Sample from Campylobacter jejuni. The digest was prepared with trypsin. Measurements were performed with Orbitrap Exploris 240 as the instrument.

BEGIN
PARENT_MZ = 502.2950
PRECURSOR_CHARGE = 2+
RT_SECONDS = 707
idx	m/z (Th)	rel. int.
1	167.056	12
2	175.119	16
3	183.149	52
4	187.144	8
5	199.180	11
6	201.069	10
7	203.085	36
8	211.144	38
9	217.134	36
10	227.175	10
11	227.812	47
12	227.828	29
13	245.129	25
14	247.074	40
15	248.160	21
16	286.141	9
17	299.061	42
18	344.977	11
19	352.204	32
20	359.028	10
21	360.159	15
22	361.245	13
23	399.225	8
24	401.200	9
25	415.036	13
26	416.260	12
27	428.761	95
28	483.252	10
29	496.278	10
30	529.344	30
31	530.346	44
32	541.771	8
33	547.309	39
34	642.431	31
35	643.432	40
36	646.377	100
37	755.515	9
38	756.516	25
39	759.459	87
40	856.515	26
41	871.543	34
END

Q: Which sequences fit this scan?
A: FPLVADLTK (confidence 99%)

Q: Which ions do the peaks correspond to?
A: {"217.13": "a2", "245.13": "b2", "248.16": "y2", "286.14": "internal-VAD", "361.25": "y3", "399.23": "internal-LVAD", "401.20": "internal-ADLT", "428.76": "y8 2+", "496.28": "internal-PLVAD", "547.31": "y5", "646.38": "y6", "759.46": "y7", "856.52": "y8"}

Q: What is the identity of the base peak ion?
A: The peak at m/z 646.377 comes from y6, that is, the last 6 residues (VADLTK), charge 1+.